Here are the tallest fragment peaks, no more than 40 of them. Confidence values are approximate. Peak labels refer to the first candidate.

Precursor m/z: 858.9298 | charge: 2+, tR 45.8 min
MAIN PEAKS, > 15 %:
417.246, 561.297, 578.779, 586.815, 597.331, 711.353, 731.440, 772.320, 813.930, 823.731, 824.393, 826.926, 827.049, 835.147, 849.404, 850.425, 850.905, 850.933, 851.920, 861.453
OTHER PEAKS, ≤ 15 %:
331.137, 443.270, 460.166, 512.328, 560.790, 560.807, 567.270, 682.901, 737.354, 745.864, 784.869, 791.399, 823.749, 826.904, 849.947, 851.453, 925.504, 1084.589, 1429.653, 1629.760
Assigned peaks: 417.246 [y3 +ELR], 731.440 [y6 +SVK], 560.807 [y9++ +M[Oxidation]EI], 711.353 [y12++ +GED], 1429.653 [b13], 826.926 [precursor-CH4SO++]
Putative IDs:
- [Gln->pyro-Glu]-QLAGEDM[Oxidation]EISVKELR (probable, 90%)
PTMs: cyclisation to pyroglutamate on the N-terminus and oxidation on M7
Intensity explained: 30%
Bond coverage: 5 of 14
From protein: Calpain-1 catalytic subunit (CAPN1, Q27970)
Protein positions: 555-569
Taxon: Bos taurus
Neutral mass: 1715.845 Da
Residues whose order the peaks leave open: Q1-A3, G4-D6, M7-I9, S10-K12, L14-R15

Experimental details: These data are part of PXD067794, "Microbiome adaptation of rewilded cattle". Biological source: Bos taurus. The peptides result from digestion with trypsin. Note that the instrument was timsTOF Pro.